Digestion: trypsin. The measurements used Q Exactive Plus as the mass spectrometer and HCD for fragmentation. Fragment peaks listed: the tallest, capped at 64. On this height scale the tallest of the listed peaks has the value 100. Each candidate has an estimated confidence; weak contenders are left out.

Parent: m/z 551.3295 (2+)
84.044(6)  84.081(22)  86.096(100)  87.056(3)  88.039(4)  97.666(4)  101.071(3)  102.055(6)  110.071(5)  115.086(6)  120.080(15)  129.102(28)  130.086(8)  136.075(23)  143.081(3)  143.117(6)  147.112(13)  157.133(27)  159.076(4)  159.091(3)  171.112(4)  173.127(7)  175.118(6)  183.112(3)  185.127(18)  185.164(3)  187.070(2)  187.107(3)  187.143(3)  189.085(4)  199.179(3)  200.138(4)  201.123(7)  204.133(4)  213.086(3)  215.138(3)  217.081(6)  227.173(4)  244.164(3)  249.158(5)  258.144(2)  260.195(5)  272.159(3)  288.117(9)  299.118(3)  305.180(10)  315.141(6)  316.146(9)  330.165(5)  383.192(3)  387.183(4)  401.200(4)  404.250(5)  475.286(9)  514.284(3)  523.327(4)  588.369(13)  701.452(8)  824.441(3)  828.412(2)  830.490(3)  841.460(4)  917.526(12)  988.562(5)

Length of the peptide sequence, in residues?
Its length is 11 residues.

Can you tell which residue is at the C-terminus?
Lysine (K).

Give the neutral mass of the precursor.
1100.644 Da [(m/z − 1.00728) × 2].

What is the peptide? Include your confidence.
LASEIIAVTGK (very high, 99%)

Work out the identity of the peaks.
84.044 Imm-E-H2O, 84.081 Imm-K-NH3, 86.096 Imm-L/I, 102.055 Imm-E, 129.102 y1-H2O, 130.086 y1-NH3, 143.117 internal AV-CO, 147.112 y1, 157.133 a2, 159.076 internal AS, 171.112 internal AV, 173.127 internal VT-CO, 183.112 internal VT-H2O, 185.127 b2, 187.107 y2-NH3, 189.085 internal SE-CO, 199.179 internal II-CO, 201.123 internal VT, 204.133 y2, 217.081 internal SE, 227.173 internal II, 244.164 a3, 258.144 internal VTG, 272.159 b3, 288.117 internal ASE, 305.180 y3, 330.165 internal SEI, 383.192 b4-H2O, 401.200 b4, 404.250 y4, 475.286 y5, 514.284 b5, 588.369 y6, 701.452 y7, 830.490 y8, 917.526 y9, 988.562 y10

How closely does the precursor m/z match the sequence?
m/z calculated: 551.3293. Resulting error: +0.3 ppm.

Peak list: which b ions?
b2, b3, b4 and b5.

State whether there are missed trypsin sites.
Zero.

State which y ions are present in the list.
y1, y2, y3, y4, y5, y6, y7, y8, y9 and y10.